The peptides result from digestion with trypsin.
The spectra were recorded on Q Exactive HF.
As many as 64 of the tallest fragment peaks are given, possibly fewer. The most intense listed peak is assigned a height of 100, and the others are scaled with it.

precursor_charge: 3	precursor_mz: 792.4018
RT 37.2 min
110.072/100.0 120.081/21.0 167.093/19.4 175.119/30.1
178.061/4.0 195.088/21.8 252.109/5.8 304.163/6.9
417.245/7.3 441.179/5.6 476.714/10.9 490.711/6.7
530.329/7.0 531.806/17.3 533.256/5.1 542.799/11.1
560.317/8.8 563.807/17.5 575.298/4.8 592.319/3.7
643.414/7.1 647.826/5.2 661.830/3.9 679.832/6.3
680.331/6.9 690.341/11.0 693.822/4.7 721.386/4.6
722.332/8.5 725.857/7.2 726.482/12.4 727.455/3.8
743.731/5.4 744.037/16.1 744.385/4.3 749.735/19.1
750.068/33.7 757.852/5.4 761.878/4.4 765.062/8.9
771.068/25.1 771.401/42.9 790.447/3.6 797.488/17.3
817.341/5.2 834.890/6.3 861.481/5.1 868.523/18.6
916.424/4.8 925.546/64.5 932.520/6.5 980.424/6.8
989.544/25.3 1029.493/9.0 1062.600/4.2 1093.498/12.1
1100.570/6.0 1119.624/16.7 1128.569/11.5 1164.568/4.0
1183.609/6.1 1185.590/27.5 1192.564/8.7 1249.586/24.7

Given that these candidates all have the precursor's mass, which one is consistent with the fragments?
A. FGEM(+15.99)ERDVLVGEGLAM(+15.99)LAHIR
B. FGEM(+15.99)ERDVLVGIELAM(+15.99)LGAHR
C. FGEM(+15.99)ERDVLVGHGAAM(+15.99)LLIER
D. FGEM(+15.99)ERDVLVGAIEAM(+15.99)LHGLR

Pick C, FGEM(+15.99)ERDVLVGHGAAM(+15.99)LLIER.

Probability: 99%
Fragment ions: y1 = 175.119, y2 = 304.163, y3 = 417.245, y4 = 530.329, y5 = 643.414, y6 = 790.447, y7 = 861.481, y8 = 932.520, y9 = 989.544, y10++ = 563.807, y11 = 1183.609, y11++ = 592.319, b7++ = 441.179, b8 = 980.424, b8++ = 490.711, b9 = 1093.498, b10 = 1192.564, b11 = 1249.586, b12++ = 693.822, b13++ = 722.332, b14++ = 757.852, y7-CH4SO = 797.488, y8-CH4SO = 868.523, y9-CH4SO = 925.546, y10-CH4SO = 1062.600, y10-CH4SO++ = 531.806, y11-CH4SO = 1119.624, y11-CH4SO++ = 560.317, b7-CH4SO = 817.341, b9-CH4SO = 1029.493, b10-CH4SO = 1128.569, b11-CH4SO = 1185.590, a10 = 1164.568, parent-CH4SO+++ = 771.068, int(GHG) = 252.109, immonium H = 110.072, immonium F = 120.081, parent-CH4SO+++ isotope = 771.401